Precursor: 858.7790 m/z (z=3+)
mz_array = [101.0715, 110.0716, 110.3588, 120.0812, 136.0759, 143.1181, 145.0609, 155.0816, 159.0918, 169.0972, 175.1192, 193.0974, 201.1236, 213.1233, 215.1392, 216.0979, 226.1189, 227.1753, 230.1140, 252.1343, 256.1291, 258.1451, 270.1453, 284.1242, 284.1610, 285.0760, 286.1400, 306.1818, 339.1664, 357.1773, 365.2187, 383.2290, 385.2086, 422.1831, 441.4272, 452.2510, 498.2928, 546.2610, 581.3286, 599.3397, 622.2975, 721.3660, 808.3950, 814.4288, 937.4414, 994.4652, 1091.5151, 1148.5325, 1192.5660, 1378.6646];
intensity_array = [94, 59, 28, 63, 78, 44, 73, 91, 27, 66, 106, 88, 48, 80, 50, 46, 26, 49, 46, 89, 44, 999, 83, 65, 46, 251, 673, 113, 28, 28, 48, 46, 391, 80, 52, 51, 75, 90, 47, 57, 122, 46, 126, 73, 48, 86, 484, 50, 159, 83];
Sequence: [Carbamidomethyl]-DIVLTQSPATLSVTPGESVSLSC[Carbamidomethyl]R
Conf.: medium
Other contenders: nothing close
Matched peaks: 101.0715 = Q immonium; 145.0609 = a1; 155.0816 = int PG; 169.0972 = int PA; 175.1192 = y1; 201.1236 = int LS; 215.1392 = int LT; 216.0979 = int QS; 230.1140 = int TQ; 252.1343 = int PAT-18; 256.1291 = int SPA; 258.1451 = a2; 270.1453 = int PAT; 284.1242 = int PGE; 286.1400 = b2; 357.1773 = int SPAT; 383.2290 = int PATL; 385.2086 = b3; 422.1831 = y3; 498.2928 = b4; 546.2610 = y10^2; 581.3286 = b5-18; 599.3397 = b5; 622.2975 = y5; 721.3660 = y6; 808.3950 = y7; 814.4288 = b7; 937.4414 = y8; 994.4652 = y9; 1091.5151 = y10; 1192.5660 = y11; 1378.6646 = y13

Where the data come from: Sampled organism(s): Rattus norvegicus. The sample: method: nanoLC-MS/MS, data-dependent acquisition, label-free. enzyme=trypsin.